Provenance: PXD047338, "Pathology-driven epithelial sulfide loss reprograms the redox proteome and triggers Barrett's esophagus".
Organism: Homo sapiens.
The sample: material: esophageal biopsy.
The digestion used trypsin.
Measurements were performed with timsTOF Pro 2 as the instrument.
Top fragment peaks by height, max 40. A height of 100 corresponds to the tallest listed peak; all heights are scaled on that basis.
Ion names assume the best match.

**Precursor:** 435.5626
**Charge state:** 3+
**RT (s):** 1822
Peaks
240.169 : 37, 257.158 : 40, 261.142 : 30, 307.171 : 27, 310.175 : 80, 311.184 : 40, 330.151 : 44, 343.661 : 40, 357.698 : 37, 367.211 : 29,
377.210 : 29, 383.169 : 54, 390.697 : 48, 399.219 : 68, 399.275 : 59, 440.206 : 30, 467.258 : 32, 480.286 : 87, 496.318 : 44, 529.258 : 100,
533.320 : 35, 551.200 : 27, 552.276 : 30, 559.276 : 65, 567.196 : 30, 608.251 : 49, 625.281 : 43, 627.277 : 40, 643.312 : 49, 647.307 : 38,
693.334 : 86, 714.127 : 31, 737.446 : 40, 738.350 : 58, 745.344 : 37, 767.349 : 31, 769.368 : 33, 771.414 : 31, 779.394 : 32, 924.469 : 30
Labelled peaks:
- y2 +YK, 310.175
- y4 +VA, 480.286
- b5, 529.258
- b6 +N, 643.312
- b9 +S[Dehydrated]LV, 924.469
Match: KEAAENS[Dehydrated]LVAYK - 30%